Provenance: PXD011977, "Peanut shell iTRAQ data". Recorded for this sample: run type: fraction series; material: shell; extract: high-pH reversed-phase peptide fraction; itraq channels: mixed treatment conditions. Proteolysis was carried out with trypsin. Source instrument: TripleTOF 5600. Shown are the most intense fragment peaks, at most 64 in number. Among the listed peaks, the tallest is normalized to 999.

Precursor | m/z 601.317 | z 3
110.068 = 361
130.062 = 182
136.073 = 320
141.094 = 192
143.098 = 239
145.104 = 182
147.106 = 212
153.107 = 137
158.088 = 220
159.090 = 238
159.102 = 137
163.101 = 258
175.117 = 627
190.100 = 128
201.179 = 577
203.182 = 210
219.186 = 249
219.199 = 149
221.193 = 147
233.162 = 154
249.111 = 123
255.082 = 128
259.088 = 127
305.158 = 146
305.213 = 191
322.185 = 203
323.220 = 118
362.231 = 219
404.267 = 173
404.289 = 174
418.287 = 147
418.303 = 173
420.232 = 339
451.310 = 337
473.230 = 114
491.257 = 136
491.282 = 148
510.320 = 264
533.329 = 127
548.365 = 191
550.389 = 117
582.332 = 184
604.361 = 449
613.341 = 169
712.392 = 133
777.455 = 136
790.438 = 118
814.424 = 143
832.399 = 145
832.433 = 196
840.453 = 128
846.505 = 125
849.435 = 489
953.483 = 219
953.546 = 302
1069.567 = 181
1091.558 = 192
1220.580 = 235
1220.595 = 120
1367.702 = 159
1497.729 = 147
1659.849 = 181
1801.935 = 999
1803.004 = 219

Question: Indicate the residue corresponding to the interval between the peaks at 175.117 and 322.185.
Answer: The observed gap, 147.068, agrees with the residue mass of phenylalanine (F), 147.068.

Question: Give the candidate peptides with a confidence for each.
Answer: (itraq8)-GTRDDIEEFIFR
How sure: 0.99

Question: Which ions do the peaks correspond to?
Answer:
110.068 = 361 none
130.062 = 182 none
136.073 = 320 none
141.094 = 192 none
143.098 = 239 none
145.104 = 182 none
147.106 = 212 none
153.107 = 137 none
158.088 = 220 none
159.090 = 238 none
159.102 = 137 none
163.101 = 258 none
175.117 = 627 y1
190.100 = 128 none
201.179 = 577 none
203.182 = 210 none
219.186 = 249 none
219.199 = 149 none
221.193 = 147 none
233.162 = 154 none
249.111 = 123 none
255.082 = 128 none
259.088 = 127 none
305.158 = 146 y2-NH3
305.213 = 191 intact tag
322.185 = 203 y2
323.220 = 118 none
362.231 = 219 b1
404.267 = 173 none
404.289 = 174 none
418.287 = 147 none
418.303 = 173 none
420.232 = 339 none
451.310 = 337 none
473.230 = 114 none
491.257 = 136 none
491.282 = 148 none
510.320 = 264 none
533.329 = 127 none
548.365 = 191 none
550.389 = 117 none
582.332 = 184 y4
604.361 = 449 none
613.341 = 169 none
712.392 = 133 none
777.455 = 136 none
790.438 = 118 none
814.424 = 143 b11^2+
832.399 = 145 b5-NH3
832.433 = 196 none
840.453 = 128 none
846.505 = 125 none
849.435 = 489 b5
953.483 = 219 none
953.546 = 302 none
1069.567 = 181 none
1091.558 = 192 b7
1220.580 = 235 none
1220.595 = 120 b8
1367.702 = 159 none
1497.729 = 147 none
1659.849 = 181 none
1801.935 = 999 precursor
1803.004 = 219 none

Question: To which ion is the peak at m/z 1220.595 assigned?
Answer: Ion: b8. m/z: 1220.595. Corresponds to the first 8 residues (GTRDDIEE), charge 1+.

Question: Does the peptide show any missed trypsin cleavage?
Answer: Yes, 1: after R3.